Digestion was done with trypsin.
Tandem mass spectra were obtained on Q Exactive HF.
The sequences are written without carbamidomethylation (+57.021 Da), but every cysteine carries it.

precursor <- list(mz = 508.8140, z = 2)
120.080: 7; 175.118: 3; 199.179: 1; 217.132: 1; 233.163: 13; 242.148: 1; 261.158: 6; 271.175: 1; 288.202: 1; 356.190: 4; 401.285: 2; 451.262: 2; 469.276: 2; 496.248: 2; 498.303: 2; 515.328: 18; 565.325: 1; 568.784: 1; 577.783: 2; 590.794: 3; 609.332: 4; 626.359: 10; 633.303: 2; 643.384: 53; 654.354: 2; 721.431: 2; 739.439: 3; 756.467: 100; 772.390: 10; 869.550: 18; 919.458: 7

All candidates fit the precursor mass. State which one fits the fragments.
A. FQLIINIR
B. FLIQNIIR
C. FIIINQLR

B (FLIQNIIR). Series b and y, matched ions: 4 for A, 8 for B and 6 for C.

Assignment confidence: 0.99
Marked peaks:
* 756.467 = y6
* 643.384 = y5
* 869.550 = y7
* 515.328 = y4
* 233.163 = a2
* 626.359 = y5-NH3
* 120.080 = imm F
* 261.158 = b2
* 356.190 = internal IQN
* 175.118 = y1
* 739.439 = y6-NH3
* 469.276 = internal LIQN
* 401.285 = y3
* 498.303 = y4-NH3
* 242.148 = internal IQ
* 288.202 = y2
* 271.175 = y2-NH3